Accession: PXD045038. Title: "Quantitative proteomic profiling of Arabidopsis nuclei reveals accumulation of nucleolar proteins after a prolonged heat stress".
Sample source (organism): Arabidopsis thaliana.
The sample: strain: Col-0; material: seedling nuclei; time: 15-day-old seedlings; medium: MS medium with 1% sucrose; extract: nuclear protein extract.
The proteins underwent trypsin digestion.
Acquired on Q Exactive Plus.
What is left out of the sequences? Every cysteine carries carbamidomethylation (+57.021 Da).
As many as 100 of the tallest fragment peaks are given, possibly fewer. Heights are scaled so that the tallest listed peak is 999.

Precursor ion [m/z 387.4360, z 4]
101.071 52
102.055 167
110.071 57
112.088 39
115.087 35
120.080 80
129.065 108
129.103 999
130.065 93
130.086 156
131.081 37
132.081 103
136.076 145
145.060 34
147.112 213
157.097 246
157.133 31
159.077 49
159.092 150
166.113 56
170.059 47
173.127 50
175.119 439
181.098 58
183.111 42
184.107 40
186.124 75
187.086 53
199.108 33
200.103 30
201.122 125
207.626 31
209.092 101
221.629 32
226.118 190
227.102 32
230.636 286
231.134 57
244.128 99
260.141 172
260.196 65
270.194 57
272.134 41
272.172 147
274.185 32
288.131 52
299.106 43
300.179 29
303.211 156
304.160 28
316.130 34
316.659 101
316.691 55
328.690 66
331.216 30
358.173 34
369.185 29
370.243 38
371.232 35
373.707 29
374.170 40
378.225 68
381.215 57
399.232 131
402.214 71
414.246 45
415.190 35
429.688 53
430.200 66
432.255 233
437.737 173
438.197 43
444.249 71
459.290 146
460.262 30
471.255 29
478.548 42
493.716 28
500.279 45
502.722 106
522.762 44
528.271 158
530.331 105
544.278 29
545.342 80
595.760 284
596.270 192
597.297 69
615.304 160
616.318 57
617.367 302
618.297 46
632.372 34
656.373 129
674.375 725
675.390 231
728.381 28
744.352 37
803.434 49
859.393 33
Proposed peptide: LDKWEQDGDERR (prob. 0.99)
Formula: C64H99N21O24
Precursor error: -1.5 ppm
Explained intensity: 21%
Bonds covered: 9 of 11
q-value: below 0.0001
Measured neutral mass: 1545.715 Da
Interpreted peaks:
ion	m/z
y1	175.12
y2	331.22
y2(2+)	166.11
y3	460.26
y3(2+)	230.64
y5(2+)	316.66
y6(2+)	374.17
y7(2+)	438.20
y8(2+)	502.72
y9(2+)	595.76
y11(3+)	478.55
y3-18(2+)	221.63
y7-17(2+)	429.69
y8-18(2+)	493.72
a2	201.12
imm. Q	101.07
imm. E	102.06
imm. R-17	112.09
imm. W	159.09